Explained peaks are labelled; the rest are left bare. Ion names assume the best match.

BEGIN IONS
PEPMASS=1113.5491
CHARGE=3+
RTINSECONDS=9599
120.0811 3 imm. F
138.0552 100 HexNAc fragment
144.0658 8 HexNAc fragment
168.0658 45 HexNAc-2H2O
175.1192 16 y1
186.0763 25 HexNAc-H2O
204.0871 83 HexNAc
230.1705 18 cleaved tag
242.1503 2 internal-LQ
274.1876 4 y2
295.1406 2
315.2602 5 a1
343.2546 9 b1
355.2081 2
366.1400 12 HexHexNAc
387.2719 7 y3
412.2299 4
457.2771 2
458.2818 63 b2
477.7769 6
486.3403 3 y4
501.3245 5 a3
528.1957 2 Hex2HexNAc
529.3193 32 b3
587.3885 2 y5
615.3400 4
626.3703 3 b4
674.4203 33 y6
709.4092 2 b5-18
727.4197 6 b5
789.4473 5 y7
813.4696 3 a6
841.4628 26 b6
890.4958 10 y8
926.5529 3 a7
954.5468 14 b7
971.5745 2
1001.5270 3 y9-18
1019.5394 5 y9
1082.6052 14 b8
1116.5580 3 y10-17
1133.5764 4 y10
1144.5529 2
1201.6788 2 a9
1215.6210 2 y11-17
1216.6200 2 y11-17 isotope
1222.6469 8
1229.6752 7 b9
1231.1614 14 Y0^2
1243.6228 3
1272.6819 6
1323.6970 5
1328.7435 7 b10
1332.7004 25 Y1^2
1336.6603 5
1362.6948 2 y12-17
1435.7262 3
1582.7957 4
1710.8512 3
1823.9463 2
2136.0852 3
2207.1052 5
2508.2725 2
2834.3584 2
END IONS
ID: [TMT6plex]-LDAPTNLQFVNETDSTVLVR plus an N-glycan near 876 Da; its composition is open, taking the precursor as the M+1 isotope peak
Probability: 0.90
Other contenders: none

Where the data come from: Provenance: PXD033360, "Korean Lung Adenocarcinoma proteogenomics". The sample is from Homo sapiens. Sample details: material: lung tissue; clinical group: never-smoker lung adenocarcinoma without EGFR or ALK alteration; extract: tryptic peptides, high-pH reversed-phase fraction, global proteome; fraction: 9. Proteins were proteolysed with trypsin. Data were collected with HCD fragmentation on Q Exactive.